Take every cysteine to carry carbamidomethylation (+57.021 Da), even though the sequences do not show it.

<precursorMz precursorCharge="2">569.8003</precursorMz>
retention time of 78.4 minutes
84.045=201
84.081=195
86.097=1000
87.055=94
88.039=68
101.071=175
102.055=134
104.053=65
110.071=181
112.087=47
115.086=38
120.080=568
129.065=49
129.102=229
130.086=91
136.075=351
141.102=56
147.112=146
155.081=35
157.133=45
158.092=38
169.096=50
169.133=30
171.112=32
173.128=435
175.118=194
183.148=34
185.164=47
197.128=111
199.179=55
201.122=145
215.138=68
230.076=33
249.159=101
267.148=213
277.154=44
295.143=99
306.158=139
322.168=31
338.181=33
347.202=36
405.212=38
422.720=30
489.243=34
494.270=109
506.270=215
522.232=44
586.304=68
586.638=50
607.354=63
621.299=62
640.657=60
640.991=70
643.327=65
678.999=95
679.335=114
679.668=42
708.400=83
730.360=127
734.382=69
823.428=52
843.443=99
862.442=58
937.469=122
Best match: IYQLVTDMR 95%
Modifications: none
Molecular formula: C50H83N13O15S
Theoretical neutral mass: 1137.5852 Da
Matched intensity: 36%
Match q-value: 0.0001
Taxon: Sparus aurata
Precursor neutral mass: 1137.586 Da
Order not shown by the fragments: I1-Y2, T6-D7
Labelled peaks:
84.045 immonium Q-NH3
86.097 immonium L/I
88.039 immonium D
101.071 immonium Q
104.053 immonium M
112.087 immonium R-NH3
136.075 immonium Y
158.092 y1-NH3
175.118 y1
249.159 a2
277.154 b2
306.158 y2
405.212 b3
422.720 y7-H2O^2+
522.232 y4
621.299 y5
734.382 y6
862.442 y7

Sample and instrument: Species sampled: Sparus aurata. Conditions of this sample: material: skin mucus; treatment: hypoxia. Digested with trypsin. Instrument used: Q Exactive.